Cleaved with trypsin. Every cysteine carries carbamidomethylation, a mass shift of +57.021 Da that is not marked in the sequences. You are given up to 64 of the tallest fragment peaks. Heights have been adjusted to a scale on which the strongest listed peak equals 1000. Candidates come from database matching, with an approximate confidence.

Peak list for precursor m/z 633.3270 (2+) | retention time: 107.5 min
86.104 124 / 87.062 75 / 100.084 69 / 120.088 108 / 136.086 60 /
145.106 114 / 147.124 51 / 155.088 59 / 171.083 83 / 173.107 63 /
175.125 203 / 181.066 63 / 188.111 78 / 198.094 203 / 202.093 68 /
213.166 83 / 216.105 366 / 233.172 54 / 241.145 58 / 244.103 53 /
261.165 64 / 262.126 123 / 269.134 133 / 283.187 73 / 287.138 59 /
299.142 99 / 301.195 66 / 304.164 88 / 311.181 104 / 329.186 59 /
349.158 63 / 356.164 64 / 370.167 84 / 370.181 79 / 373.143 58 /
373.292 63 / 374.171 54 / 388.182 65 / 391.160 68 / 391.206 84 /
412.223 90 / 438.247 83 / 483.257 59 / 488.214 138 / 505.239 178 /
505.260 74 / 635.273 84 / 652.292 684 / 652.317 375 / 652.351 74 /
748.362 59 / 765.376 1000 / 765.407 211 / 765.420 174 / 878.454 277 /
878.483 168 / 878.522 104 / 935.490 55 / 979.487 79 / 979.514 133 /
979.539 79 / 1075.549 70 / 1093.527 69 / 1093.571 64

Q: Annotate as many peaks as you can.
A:
- 304.164: y2+
- 505.239: y4+
- 652.317: y5+
- 765.376: y6+
- 878.483: y7+
- 979.514: y8+
- 1093.571: y9+
- 287.138: b3+
- 388.182: b4+
- 374.171: y3-NH3+
- 488.214: y4-NH3+
- 635.273: y5-NH3+
- 748.362: y6-NH3+
- 1075.549: y9-H2O+
- 370.167: b4-H2O+
- 483.257: b5-H2O+
- 329.186: internal NTL

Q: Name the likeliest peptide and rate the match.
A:
1. ATNTLIFNSER	99%

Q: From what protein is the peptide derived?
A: Type IV secretion system apparatus protein CagM (cagM, A0AB37UXI4, Helicobacter pylori), residues 242 to 252 (not unique: other genes encoding it, 14).

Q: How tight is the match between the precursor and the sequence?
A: The computed m/z is 633.3279; the error is therefore -1.4 ppm.

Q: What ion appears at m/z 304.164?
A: The m/z 304.164 peak is y2+, meaning the last 2 residues (ER), charge 1+.